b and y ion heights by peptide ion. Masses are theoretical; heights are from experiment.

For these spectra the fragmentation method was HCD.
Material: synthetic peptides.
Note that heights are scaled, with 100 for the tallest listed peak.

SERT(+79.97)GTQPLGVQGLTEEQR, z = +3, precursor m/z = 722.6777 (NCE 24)
(832.416) 100 = y7
(960.474) 68 = y8
(662.310) 49 = y5
(663.854) 33 = y12++
(840.325) 28 = b7
(1116.564) 28 = y10
(1107.483) 26 = b10
(1050.462) 23 = b9
(480.741) 22 = y8++
(1206.551) 22 = b11
(696.319) 17 = b13++
(554.245) 15 = b10++
(561.263) 14 = y4
(603.779) 12 = b11++
(775.394) 12 = y6
(667.809) 11 = b12++
(432.220) 8 = y3
(530.275) 8 = y9++
(1059.543) 8 = y9
(558.786) 6 = y10++
(303.178) 5 = y2
(373.183) 5 = b3
(469.192) 5 = b8++
(175.119) 4 = y1
(525.734) 3 = b9++

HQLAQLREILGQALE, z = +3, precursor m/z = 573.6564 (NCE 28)
(729.912) 100 = b13++
(694.394) 60 = b12++
(148.060) 22 = y1
(601.854) 19 = b10++
(261.145) 14 = y2
(786.454) 11 = b14++
(630.365) 10 = b11++
(545.312) 8 = b9++
(266.125) 5 = b2
(332.182) 2 = y3
(379.209) 1 = b3
(488.770) 1 = b8++

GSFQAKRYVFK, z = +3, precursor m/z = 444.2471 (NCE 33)
(147.113) 100 = y1
(456.277) 95 = y7++
(593.840) 91 = y9++
(520.306) 84 = y8++
(294.181) 77 = y2
(911.546) 45 = y7
(145.061) 39 = b2
(712.414) 22 = y5
(840.509) 19 = y6
(420.758) 16 = y6++
(556.313) 9 = y4
(356.711) 8 = y5++
(637.356) 8 = y10++
(197.128) 6 = y3++
(393.250) 6 = y3
(388.214) 5 = b7++
(519.280) 5 = b9++
(1039.605) 5 = y8
(592.814) 2 = b10++

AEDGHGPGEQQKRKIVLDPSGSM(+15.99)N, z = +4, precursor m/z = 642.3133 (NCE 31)
(133.061) 100 = y1
(763.052) 51 = b22+++
(653.673) 49 = b18+++
(734.042) 32 = b21+++
(280.096) 19 = y2
(980.006) 18 = b18++
(615.331) 16 = b17+++
(812.064) 16 = b23+++
(510.194) 15 = b5
(715.035) 15 = b20+++
(201.087) 12 = b2
(577.636) 9 = b16+++
(615.988) 9 = y16+++
(567.216) 8 = b6
(686.353) 6 = y19+++
(751.046) 6 = y21+++
(367.128) 5 = y3
(608.234) 5 = y6
(686.024) 5 = b19+++
(922.492) 5 = b17++
(316.114) 3 = b3
(667.346) 3 = y18+++
(865.950) 3 = b16++
(412.186) 2 = b12+++
(588.800) 2 = y11++
(816.416) 2 = b15++
(850.333) 2 = b9
(923.478) 2 = y16++
(1100.559) 2 = b21++
(1144.075) 2 = b22++
(373.135) 1 = b4
(424.150) 1 = y4
(544.613) 1 = b15+++
(759.874) 1 = b14++
(1072.048) 1 = b20++

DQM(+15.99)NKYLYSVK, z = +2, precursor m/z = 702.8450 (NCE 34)
(147.113) 100 = y1
(244.093) 63 = b2
(333.213) 61 = y3
(496.277) 45 = y4
(246.181) 44 = y2
(772.424) 44 = y6
(609.361) 30 = y5
(1014.562) 25 = y8
(581.302) 23 = y9++
(909.413) 20 = b7
(391.128) 19 = b3
(796.329) 18 = b6
(645.332) 16 = y10++
(900.519) 16 = y7
(1161.597) 10 = y9
(633.266) 7 = b5
(1072.477) 7 = b8
(1159.509) 7 = b9
(505.171) 6 = b4
(507.785) 4 = y8++
(398.668) 3 = b6++
(455.210) 2 = b7++
(580.258) 2 = b9++

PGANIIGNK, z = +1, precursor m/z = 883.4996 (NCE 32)
(453.246) 100 = b5
(340.162) 74 = b4
(431.261) 36 = y4
(566.330) 32 = b6
(226.119) 18 = b3
(318.177) 16 = y3
(737.394) 12 = b8
(544.345) 10 = y5
(623.351) 8 = b7
(786.447) 8 = y8
(658.388) 7 = y6
(261.156) 5 = y2
(729.425) 4 = y7
(155.081) 3 = b2

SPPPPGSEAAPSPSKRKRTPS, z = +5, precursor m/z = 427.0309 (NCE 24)
(620.860) 100 = y11++
(414.242) 74 = y11+++
(528.817) 27 = y9++
(379.198) 22 = b4
(185.092) 17 = b2
(437.921) 17 = y12+++
(461.600) 16 = y13+++
(656.378) 12 = y12++
(691.897) 12 = y13++
(533.272) 11 = b6
(552.632) 11 = y16+++
(572.333) 10 = y10++
(282.145) 9 = b3
(533.625) 8 = y15+++
(504.614) 7 = y14+++
(584.983) 6 = y17+++
(620.304) 6 = b7
(352.881) 5 = y9+++
(515.267) 3 = b16+++
(749.346) 3 = b8
(106.050) 2 = y1
(480.291) 2 = y8++
(203.103) 1 = y2
(381.891) 1 = y10+++
(756.418) 1 = y14++
(820.384) 1 = b9

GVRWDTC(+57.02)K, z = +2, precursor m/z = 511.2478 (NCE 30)
(614.305) 100 = b5
(408.191) 53 = y3
(715.352) 49 = b6
(147.113) 47 = y1
(875.383) 37 = b7
(307.143) 33 = y2
(313.198) 15 = b3
(358.180) 11 = b6++
(709.297) 11 = y5
(157.097) 8 = b2
(523.218) 6 = y4
(499.278) 5 = b4
(865.398) 4 = y6
(433.203) 3 = y6++
(438.195) 3 = b7++
(482.737) 2 = y7++
(307.656) 1 = b5++

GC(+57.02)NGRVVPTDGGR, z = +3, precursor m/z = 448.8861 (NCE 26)
(602.289) 100 = y6
(564.299) 45 = y11++
(301.648) 44 = y6++
(743.362) 30 = b7
(644.293) 25 = b6
(505.237) 18 = y5
(289.162) 14 = y3
(404.189) 11 = y4
(372.185) 10 = b7++
(218.059) 9 = b2
(322.650) 9 = b6++
(545.225) 7 = b5
(507.278) 6 = y10++
(420.711) 4 = b8++
(175.119) 2 = y1
(273.116) 2 = b5++
(471.235) 1 = b9++
(701.358) 1 = y7

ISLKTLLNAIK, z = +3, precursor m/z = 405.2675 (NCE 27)
(550.856) 100 = y10++
(772.493) 47 = y7
(450.797) 34 = y8++
(445.277) 24 = y4
(900.588) 21 = y8
(201.123) 19 = b2
(147.113) 18 = y1
(507.340) 17 = y9++
(558.361) 16 = y5
(671.445) 13 = y6
(260.197) 12 = y2
(656.434) 12 = b6
(331.234) 11 = y3
(442.284) 11 = b8++
(543.350) 6 = b5
(954.598) 4 = b9
(883.561) 3 = b8
(769.518) 2 = b7

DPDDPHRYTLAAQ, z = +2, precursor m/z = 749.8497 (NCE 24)
(692.336) 100 = y12++
(641.297) 81 = b11++
(676.815) 80 = b12++
(147.076) 26 = y1
(528.783) 22 = y9++
(218.114) 21 = y2
(605.778) 21 = b10++
(443.141) 19 = b4
(1056.558) 14 = y9
(289.151) 13 = y3
(549.236) 11 = b9++
(586.296) 8 = y10++
(1210.549) 8 = b10
(1281.586) 8 = b11
(643.810) 7 = y11++
(328.114) 6 = b3
(1352.623) 6 = b12
(402.235) 5 = y4
(1097.465) 5 = b9
(822.447) 4 = y7
(503.282) 3 = y5
(833.354) 3 = b7
(996.417) 3 = b8
(213.087) 2 = b2
(666.346) 2 = y6
(1171.585) 2 = y10
(959.506) 1 = y8

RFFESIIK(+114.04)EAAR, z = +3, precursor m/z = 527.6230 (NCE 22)
(780.404) 100 = b6
(688.374) 86 = y5
(401.233) 74 = y6++
(446.236) 71 = y4
(893.488) 63 = b7
(801.458) 46 = y6
(344.690) 44 = y5++
(667.320) 43 = b5
(447.248) 21 = b7++
(317.193) 20 = y3
(568.317) 17 = b8++
(246.156) 14 = y2
(580.288) 13 = b4
(175.119) 12 = y1
(501.291) 11 = y8++
(703.875) 11 = b11++
(390.706) 10 = b6++
(457.775) 10 = y7++
(632.838) 8 = b9++
(334.164) 3 = b5++
(451.245) 3 = b3
(639.346) 3 = y10++
(290.648) 2 = b4++

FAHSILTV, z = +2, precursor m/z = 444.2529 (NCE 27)
(219.134) 100 = y2
(118.086) 84 = y1
(669.372) 77 = b6
(556.288) 63 = b5
(443.204) 37 = b4
(770.420) 27 = b7
(356.172) 25 = b3
(110.071) 14 = imm. H
(385.713) 14 = b7++
(219.113) 6 = b2
(278.648) 2 = b5++
(335.190) 2 = b6++

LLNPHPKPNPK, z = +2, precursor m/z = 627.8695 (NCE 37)
(680.409) 100 = y6
(455.261) 62 = y4
(244.166) 44 = y2
(914.521) 33 = y8
(227.175) 32 = b2
(409.238) 32 = y7++
(341.218) 15 = b3
(147.113) 14 = y1
(817.468) 14 = y7
(457.764) 12 = y8++
(583.356) 12 = y5
(1011.573) 11 = b9
(575.330) 10 = b5
(1028.564) 8 = y9
(571.327) 7 = y10++
(358.208) 6 = y3
(340.708) 5 = y6++
(672.383) 4 = b6